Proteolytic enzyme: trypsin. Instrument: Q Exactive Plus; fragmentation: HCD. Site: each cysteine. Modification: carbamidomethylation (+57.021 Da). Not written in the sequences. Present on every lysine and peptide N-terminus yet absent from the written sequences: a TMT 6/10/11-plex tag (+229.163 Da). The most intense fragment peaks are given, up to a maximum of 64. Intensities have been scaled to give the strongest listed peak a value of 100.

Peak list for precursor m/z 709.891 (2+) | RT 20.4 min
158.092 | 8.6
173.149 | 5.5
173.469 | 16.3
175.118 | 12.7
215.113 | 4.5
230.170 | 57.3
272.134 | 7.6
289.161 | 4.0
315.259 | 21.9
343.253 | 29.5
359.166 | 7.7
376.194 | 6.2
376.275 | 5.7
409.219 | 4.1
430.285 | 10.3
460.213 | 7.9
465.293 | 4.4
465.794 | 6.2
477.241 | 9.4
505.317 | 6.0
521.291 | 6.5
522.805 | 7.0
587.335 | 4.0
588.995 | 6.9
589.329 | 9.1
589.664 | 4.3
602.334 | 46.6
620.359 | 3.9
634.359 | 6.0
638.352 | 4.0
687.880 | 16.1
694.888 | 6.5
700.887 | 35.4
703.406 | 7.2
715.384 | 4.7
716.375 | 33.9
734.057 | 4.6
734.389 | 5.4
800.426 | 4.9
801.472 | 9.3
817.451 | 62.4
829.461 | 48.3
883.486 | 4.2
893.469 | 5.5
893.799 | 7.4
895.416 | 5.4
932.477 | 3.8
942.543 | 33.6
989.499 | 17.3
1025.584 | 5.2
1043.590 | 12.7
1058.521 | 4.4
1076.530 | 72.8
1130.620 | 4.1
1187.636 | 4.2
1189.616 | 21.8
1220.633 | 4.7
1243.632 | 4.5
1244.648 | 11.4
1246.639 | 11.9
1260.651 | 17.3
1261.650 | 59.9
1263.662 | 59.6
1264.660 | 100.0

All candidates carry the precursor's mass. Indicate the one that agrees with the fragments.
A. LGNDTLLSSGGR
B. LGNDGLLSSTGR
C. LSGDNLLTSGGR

Pick C, LSGDNLLTSGGR. The b and y ions that match come to 9 for A, 5 for B and 18 for C.

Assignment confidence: confident
Matched peaks:
1076.530 y11
817.451 y8
230.170 tag ion
829.461 b6
602.334 b4
700.887 p-H2O²⁺
716.375 b5
942.543 b7
343.253 b1
315.259 a1
989.499 y10
1043.590 b8
175.118 y1
430.285 b2
477.241 y5
158.092 y1-NH3
460.213 y5-NH3
359.166 y4-NH3
272.134 y3-NH3
703.406 y7
376.194 y4
1025.584 b8-H2O
800.426 y8-NH3
215.113 y2-NH3
1058.521 y11-H2O
1187.636 b10
1130.620 b9
289.161 y3
932.477 y9